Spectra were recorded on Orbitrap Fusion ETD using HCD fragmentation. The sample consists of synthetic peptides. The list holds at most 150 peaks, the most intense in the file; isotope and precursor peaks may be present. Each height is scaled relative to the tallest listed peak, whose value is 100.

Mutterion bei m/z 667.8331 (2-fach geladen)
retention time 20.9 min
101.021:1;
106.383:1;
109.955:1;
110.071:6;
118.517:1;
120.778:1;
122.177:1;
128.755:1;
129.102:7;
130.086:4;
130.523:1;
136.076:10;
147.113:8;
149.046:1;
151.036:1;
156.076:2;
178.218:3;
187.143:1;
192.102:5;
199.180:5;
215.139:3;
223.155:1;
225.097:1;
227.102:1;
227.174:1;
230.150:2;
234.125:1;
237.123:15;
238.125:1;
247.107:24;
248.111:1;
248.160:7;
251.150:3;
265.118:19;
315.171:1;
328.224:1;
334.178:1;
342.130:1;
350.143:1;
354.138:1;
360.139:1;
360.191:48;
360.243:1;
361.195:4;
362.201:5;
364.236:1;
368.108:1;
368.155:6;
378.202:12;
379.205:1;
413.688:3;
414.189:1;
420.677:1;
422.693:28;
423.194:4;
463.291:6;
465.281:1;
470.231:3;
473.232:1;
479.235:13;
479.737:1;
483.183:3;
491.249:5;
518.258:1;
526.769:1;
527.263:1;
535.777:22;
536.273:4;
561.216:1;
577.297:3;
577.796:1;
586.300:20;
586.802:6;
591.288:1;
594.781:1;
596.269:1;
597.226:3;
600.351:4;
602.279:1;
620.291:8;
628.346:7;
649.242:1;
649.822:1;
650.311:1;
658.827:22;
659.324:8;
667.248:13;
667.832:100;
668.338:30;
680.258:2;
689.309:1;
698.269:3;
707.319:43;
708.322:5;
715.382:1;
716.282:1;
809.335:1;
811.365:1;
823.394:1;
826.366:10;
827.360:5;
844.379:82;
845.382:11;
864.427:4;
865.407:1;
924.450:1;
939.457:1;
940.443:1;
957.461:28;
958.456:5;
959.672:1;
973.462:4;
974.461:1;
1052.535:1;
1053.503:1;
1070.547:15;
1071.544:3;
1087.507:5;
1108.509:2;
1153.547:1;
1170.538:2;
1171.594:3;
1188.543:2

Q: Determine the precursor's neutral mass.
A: 1333.652 Da, where the mass equals 2 times (m/z − 1.00728).

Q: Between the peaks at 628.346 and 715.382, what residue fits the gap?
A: Taking the difference yields 87.036, in agreement with serine (S), residue mass 87.032.

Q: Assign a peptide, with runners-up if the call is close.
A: YTLIHSEENTK, 99%

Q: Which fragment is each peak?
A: imm. H at 110.071, y1-H2O at 129.102, y1-NH3 at 130.086, imm. Y at 136.076, y1 at 147.113, internal TL-CO at 187.143, internal LI-CO at 199.180, internal TL at 215.139, internal IH-CO at 223.155, internal HS at 225.097, internal LI at 227.174, y2-H2O at 230.150, a2 at 237.123, a2+i at 238.125, b2-H2O at 247.107, b2-H2O+i at 248.111, y2 at 248.160, internal IH at 251.150, b2 at 265.118, internal TLI at 328.224, internal HSE at 354.138, b3-H2O at 360.191, b3-H2O+i at 361.195, y3 at 362.201, internal LIH at 364.236, b3 at 378.202, b3+i at 379.205, y7-H2O^2 at 413.688, y7-H2O^2+i at 414.189, y7^2 at 422.693, y7^2+i at 423.194, internal TLIH at 465.281, y8-H2O^2 at 470.231, y4-H2O at 473.232, y8^2 at 479.235, y8^2+i at 479.737, internal HSEE at 483.183, y4 at 491.249, y9-H2O^2 at 526.769, y9-NH3^2 at 527.263, y9^2 at 535.777, y9^2+i at 536.273, y10-H2O^2 at 577.297, y10-H2O^2+i at 577.796, y10^2 at 586.300, y10^2+i at 586.802, b10^2 at 594.781, a5 at 600.351, y5-H2O at 602.279, y5 at 620.291, b5 at 628.346, p-H2O^2 at 658.827, p-H2O^2+i at 659.324, p^2 at 667.832, p^2+i at 668.338, y6-H2O at 689.309, y6 at 707.319, y6+i at 708.322, b6 at 715.382, y7-H2O at 826.366, y7-H2O+i at 827.360, y7 at 844.379, y7+i at 845.382, y8-H2O at 939.457, y8-NH3 at 940.443, y8 at 957.461, y8+i at 958.456, b8 at 973.462, b8+i at 974.461, y9-H2O at 1052.535, y9 at 1070.547, y9+i at 1071.544, b9 at 1087.507, b10-H2O at 1170.538, y10 at 1171.594, b10 at 1188.543